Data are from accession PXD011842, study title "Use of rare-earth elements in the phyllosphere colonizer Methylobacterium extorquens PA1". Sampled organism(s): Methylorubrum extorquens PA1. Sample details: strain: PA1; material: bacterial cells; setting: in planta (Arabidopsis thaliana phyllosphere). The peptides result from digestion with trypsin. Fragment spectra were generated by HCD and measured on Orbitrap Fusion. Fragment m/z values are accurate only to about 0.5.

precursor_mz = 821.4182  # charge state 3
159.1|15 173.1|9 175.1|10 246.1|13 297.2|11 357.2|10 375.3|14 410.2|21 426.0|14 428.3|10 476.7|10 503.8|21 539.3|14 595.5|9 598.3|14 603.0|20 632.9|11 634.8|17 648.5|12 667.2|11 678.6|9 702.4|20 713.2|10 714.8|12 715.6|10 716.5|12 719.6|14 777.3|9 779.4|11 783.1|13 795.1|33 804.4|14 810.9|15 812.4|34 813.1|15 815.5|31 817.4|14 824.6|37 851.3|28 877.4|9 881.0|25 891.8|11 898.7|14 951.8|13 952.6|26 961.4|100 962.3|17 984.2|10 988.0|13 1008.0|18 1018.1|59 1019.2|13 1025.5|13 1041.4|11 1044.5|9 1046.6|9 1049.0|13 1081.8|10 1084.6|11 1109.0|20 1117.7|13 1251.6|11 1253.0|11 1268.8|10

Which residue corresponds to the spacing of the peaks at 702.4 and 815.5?
Peak-to-peak difference 113.1; matches leucine or isoleucine (L/I), residue mass 113.1.

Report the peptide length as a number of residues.
Number of residues: 21.

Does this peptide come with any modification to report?
No, nothing to report.

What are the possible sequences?
* RPLNGEETQWGLEHLVLDEAR - 0.99

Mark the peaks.
175.1 y1; 246.1 y2; 375.3 y3; 702.4 y6; 815.5 y7; 952.6 y8; 719.6 y12++; 898.7 y15++; 1025.5 b9; 1268.8 b11; 634.8 b11++; 824.6 b14++; 881.0 b15++; 1044.5 b18++; 357.2 y3-H2O; 779.4 b7-NH3; 1251.6 y11 or b11-NH3; 159.1 imm. W

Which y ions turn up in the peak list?
y1, y2, y3, y6, y7, y8, y12 and y15.

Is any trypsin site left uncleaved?
No missed sites.

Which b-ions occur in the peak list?
b9, b11, b14, b15 and b18.

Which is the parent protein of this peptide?
ABC transporter permease (BK022_09145, A0A1S1P1R1), residues 356 to 376 (other genes whose proteins hold it: 1).